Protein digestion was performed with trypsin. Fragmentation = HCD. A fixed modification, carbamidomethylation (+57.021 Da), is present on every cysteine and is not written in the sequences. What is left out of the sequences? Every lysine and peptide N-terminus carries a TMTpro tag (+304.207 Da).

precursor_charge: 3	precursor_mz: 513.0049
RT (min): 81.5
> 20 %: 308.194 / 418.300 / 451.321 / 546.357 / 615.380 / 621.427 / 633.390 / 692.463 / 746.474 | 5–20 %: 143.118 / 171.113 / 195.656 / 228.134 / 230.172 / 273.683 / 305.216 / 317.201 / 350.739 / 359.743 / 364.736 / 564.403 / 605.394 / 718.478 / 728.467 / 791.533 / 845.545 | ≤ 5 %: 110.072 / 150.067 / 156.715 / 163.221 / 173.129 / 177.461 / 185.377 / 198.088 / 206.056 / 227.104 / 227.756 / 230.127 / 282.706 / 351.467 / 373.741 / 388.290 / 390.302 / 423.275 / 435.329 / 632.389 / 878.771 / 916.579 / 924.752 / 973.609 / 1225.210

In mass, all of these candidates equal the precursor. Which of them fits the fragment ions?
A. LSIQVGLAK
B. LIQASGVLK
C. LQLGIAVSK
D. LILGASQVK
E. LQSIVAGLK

E fits best. b and y ions matched: 6 for A, 5 for B, 3 for C, 2 for D and 13 for E.

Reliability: secure
Peak labels: 143.118 -> internal VA-CO, 171.113 -> internal VA, 228.134 -> internal VAG, 282.706 -> y2++, 305.216 -> intact tag, 390.302 -> a1, 418.300 -> b1, 451.321 -> y1, 546.357 -> b2, 564.403 -> y2, 605.394 -> a3, 615.380 -> b3-H2O, 621.427 -> y3, 633.390 -> b3, 692.463 -> y4, 718.478 -> a4, 728.467 -> b4-H2O, 746.474 -> b4, 791.533 -> y5, 845.545 -> b5, 916.579 -> b6, 973.609 -> b7